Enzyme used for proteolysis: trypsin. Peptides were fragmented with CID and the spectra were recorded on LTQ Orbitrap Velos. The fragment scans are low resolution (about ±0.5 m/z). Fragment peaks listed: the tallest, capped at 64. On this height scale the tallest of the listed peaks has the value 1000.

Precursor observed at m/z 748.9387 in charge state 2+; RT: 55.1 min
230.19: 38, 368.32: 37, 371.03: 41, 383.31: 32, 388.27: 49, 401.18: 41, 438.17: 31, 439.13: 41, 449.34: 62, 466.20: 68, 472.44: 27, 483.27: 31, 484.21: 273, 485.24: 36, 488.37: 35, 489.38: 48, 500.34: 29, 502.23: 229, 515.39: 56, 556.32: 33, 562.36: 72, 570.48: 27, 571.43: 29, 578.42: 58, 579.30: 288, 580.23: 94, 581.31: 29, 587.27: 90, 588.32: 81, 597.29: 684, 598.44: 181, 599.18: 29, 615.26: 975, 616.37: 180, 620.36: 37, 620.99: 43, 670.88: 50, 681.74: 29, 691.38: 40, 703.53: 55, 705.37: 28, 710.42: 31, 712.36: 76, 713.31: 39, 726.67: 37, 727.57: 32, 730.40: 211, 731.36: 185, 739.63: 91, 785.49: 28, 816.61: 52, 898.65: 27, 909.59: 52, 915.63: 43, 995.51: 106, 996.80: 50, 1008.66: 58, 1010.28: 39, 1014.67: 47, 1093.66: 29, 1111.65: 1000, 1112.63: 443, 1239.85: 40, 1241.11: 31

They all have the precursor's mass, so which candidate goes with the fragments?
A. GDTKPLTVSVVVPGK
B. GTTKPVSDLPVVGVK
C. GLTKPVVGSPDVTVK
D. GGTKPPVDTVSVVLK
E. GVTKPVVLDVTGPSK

E, namely GVTKPVVLDVTGPSK.

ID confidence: 99%
Fragment assignments: y4 388.27, y5 489.38, y7 703.53, y8 816.61, y9 915.63, y10 1014.67, y11 1111.65, y11(2+) 556.32, y12 1239.85, y13(2+) 670.88, b5 483.27, b9 909.59, b10 1008.66, y6-NH3 571.43, y11-H2O 1093.66, b4-H2O 368.32, a3 230.19, p-H2O(2+) 739.63, y11 isotope 1112.63